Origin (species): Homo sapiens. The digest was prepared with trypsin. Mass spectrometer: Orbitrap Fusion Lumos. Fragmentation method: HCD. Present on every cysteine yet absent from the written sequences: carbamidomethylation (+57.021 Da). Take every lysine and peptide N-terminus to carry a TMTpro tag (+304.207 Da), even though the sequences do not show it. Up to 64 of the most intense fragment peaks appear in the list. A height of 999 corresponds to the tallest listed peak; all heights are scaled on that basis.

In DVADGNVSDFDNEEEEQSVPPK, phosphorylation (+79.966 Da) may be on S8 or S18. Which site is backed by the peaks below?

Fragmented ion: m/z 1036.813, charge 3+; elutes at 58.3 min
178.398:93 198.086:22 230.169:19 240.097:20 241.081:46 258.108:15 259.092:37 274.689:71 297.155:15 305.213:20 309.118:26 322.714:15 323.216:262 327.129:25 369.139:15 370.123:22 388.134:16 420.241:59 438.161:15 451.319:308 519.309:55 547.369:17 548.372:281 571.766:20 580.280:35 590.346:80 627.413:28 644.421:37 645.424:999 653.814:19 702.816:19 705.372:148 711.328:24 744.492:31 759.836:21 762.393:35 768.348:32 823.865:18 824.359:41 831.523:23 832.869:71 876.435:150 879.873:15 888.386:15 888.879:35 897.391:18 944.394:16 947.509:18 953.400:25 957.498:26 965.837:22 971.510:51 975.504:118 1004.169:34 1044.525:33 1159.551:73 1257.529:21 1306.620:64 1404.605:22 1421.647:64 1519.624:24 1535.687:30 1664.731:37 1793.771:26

Ion evidence (y(5) at 831.523, b(10) at 1404.605 and b(11) at 1519.624) fits S8, not S18. It is on S8, making the peptide DVADGNVS(ph)DFDNEEEEQSVPPK.

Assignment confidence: 99%
Fragment annotation: int(EQ-H2O) = 240.097; int(EE-H2O) = 241.081; int(EQ) = 258.108; int(EE) = 259.092; y(2)++ = 274.689; cleaved tag = 305.213; y(3)++ = 323.216; int(EEE-H2O) = 370.123; int(EEE) = 388.134; b(1) = 420.241; y(1) = 451.319; b(2) = 519.309; y(2) = 548.372; b(3) = 590.346; y(3)-H2O = 627.413; y(3) = 645.424; b(4) = 705.372; y(4) = 744.492; b(5) = 762.393; y(5) = 831.523; b(6) = 876.435; a(7) = 947.509; b(7)-H2O = 957.498; b(7) = 975.504; b(8)-H3PO4 = 1044.525; b(9)-H3PO4 = 1159.551; b(9) = 1257.529; b(10)-H3PO4 = 1306.620; b(10) = 1404.605; b(11)-H3PO4 = 1421.647; b(11) = 1519.624; b(12)-H3PO4 = 1535.687; b(13)-H3PO4 = 1664.731; b(14)-H3PO4 = 1793.771